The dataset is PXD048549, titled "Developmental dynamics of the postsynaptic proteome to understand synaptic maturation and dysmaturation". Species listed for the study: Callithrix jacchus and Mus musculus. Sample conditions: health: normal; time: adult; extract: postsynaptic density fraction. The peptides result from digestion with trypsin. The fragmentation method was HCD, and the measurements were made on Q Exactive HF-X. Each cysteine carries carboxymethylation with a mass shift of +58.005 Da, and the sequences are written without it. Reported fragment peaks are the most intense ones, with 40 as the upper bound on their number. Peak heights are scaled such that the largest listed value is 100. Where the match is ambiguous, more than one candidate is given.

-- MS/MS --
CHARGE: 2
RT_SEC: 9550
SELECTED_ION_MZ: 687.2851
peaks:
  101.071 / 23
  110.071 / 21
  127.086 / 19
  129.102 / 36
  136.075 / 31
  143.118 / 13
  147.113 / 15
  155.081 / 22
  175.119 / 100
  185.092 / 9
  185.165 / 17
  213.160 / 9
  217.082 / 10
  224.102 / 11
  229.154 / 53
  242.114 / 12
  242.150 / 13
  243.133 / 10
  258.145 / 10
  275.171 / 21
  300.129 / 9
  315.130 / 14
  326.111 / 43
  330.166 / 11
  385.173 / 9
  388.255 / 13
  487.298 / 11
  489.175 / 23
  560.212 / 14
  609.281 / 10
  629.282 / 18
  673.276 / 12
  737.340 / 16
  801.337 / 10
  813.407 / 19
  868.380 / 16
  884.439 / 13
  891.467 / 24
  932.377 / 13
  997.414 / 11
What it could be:
* GPSAEMQGYM(+15.99)MR (tentative)
* GPSAEMQGYMM(+15.99)R (tentative)
Localization is not certain.
Peak identities (first sequence): 175.119 -> y1, 673.276 -> y5, 801.337 -> y6, 932.377 -> y7, 155.081 -> b2, 242.114 -> b3, 609.281 -> y5-CH4SO, 737.340 -> y6-CH4SO, 868.380 -> y7-CH4SO, 224.102 -> b3-H2O, 127.086 -> a2, 385.173 -> internal PSAE, 101.071 -> imm(Q), 136.075 -> imm(Y)